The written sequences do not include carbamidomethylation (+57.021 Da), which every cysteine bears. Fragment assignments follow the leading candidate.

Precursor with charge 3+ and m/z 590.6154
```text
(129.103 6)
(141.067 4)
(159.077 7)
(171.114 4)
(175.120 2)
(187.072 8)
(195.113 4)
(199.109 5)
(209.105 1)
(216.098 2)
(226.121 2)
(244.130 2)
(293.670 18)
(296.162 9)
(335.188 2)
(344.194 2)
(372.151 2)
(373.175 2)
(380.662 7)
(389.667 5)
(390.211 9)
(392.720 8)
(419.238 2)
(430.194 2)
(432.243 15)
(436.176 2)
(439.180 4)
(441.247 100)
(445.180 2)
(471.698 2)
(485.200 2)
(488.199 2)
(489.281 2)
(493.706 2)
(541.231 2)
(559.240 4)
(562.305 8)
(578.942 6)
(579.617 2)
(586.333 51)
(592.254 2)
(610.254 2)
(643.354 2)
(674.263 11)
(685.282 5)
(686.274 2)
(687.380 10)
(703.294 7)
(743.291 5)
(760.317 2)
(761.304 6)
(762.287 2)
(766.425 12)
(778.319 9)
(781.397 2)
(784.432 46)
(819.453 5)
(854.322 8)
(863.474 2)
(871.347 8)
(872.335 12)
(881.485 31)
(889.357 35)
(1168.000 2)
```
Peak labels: a2 (159.077); PT-CO internal (171.114); y1 (175.120); b2 (187.072); PP internal (195.113); PT internal (199.109); SQ internal (216.098); QP internal (226.121); DK internal (244.130); y5^2+ (293.670); PPT internal (296.162); y6-H2O^2+ (335.188); y6^2+ (344.194); b7-H2O^2+ (372.151); EDK internal (373.175); y3 (390.211); y7^2+ (392.720); b4 (430.194); y8-H2O^2+ (432.243); b8-H2O^2+ (436.176); y8^2+ (441.247); b8^2+ (445.180); b9-NH3^2+ (485.200); DKED internal (488.199); y4 (489.281); b9^2+ (493.706); b5-H2O (541.231); b5 (559.240); y5 (586.333); b6 (674.263); y6 (687.380); b7-H2O (743.291); b7 (761.304); y7-H2O (766.425); y7 (784.432); y8-H2O (863.474); b8-H2O (871.347); b8-NH3 (872.335); y8 (881.485); b8 (889.357)
ID: GEDKEDSQPPTPVSQR [firm, 99%]
Modified residues: none; Formula: C72H116N22O30; Theoretical neutral mass: 1768.8228 Da; Error: +0.9 ppm; Explained intensity: 83%; Observed mass: 1768.824 Da

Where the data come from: The sample was sourced from Homo sapiens. Fragmented using HCD.